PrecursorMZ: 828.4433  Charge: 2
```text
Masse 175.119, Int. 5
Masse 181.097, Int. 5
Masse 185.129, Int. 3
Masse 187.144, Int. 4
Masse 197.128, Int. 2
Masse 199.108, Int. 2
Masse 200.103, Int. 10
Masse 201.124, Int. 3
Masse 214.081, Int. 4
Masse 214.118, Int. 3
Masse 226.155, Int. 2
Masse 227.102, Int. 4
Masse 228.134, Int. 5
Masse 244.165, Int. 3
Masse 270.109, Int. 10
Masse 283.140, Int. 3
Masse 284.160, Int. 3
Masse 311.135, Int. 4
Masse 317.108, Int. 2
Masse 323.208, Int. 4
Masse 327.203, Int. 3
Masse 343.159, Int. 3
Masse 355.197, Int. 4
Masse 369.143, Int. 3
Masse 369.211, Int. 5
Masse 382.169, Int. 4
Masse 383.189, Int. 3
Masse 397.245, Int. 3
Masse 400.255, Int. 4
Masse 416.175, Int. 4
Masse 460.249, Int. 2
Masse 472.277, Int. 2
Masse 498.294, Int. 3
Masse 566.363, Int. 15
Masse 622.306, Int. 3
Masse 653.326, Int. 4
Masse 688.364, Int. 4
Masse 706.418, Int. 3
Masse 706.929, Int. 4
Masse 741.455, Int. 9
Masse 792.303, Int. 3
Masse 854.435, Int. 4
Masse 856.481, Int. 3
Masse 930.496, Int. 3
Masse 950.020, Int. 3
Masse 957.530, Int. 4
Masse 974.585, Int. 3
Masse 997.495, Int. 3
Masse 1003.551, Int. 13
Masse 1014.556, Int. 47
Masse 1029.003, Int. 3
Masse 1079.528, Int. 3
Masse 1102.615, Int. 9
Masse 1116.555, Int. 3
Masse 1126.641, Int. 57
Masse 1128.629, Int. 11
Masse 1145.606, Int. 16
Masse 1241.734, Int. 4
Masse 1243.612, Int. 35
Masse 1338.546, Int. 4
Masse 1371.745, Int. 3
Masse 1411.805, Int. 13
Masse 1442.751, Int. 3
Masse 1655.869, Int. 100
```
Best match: VNSDIIGGLVVEIGDR (0.90)
Calculated monoisotopic mass: 1654.8890 Da
Intensity explained: 14%
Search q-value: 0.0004
Protein match: ATP synthase subunit 5, mitochondrial (SMACR_02347, A0A8S8ZVN6)
Marked peaks:
y10+ 1014.556
y1+ 175.119
y6+ 688.364
b4+ 416.175
y9+ 957.530
b3-H2O+ 283.140
b2+ 214.118
y4+ 460.249

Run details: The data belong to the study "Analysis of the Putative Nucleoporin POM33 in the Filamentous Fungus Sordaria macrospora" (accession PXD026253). The sample was taken from Sordaria macrospora. Conditions of this sample: material: mycelium; medium: biomalt maize medium (BMM), liquid; time: 3 days growth; extract: anti-TagRFP-T pulldown, in-gel tryptic digest. Digestion enzyme: trypsin. The experiment used Q Exactive HF as its mass spectrometer. Fragment m/z values are singly charged equivalents where a charge could be assigned, and as recorded otherwise.